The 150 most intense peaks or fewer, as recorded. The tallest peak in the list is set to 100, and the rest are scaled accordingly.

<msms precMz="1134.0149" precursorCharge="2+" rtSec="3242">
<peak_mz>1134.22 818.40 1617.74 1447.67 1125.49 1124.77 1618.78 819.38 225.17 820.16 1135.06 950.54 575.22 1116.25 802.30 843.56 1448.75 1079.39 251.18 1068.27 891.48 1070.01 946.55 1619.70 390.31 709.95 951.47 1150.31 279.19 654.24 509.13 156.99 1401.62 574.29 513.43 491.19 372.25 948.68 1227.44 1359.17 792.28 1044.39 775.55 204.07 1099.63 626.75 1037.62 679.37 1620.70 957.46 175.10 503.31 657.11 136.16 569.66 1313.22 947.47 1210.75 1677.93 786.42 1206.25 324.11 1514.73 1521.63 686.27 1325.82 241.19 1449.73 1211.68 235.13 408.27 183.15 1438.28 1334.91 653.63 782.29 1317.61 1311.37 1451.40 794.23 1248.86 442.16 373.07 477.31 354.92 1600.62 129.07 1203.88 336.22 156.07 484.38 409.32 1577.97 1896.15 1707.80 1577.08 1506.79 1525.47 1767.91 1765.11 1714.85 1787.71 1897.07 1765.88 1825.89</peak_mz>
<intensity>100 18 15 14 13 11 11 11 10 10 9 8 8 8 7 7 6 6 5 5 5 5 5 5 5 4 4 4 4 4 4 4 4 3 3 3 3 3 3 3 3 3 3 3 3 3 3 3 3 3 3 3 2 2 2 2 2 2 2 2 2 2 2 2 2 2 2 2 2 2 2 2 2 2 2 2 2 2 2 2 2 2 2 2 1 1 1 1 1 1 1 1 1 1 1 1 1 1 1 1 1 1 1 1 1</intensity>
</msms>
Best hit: HSFMSTEPLSAEASLSSDSQR (99%)
Formula: C93H147N27O37S | Calculated mass: 2266.0172 Da | Bond coverage: 11 of 20 | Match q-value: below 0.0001 | Protein: RUN domain-containing protein 3A (Rundc3a, O08576) | Species: Mus musculus | Neutral mass: 2266.015 Da
Explained peaks:
- y1-18, 156.99
- y1, 175.10
- b2, 225.17
- b3, 372.25
- y3, 390.31
- b4, 503.31
- y5-18, 574.29
- y6, 679.37
- b7-18, 802.30
- y18^2, 948.68
- y9, 950.54
- y9 isotope, 951.47
- y10, 1079.39
- b10-18, 1099.63
- parent-18^2, 1125.49
- y11, 1150.31
- b12, 1317.61
- y14, 1447.67
- y14 isotope, 1448.75
- y16, 1677.93

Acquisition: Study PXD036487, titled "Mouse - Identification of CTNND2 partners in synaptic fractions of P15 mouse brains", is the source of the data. Origin (species): Mus musculus. Sample details: strain: Swiss; material: brain synaptic membrane fraction; time: postnatal day 15. Proteins were subjected to digestion with trypsin. The spectra come from Orbitrap Fusion, and fragmentation was by HCD. The fragment scans are low resolution (about ±0.5 m/z).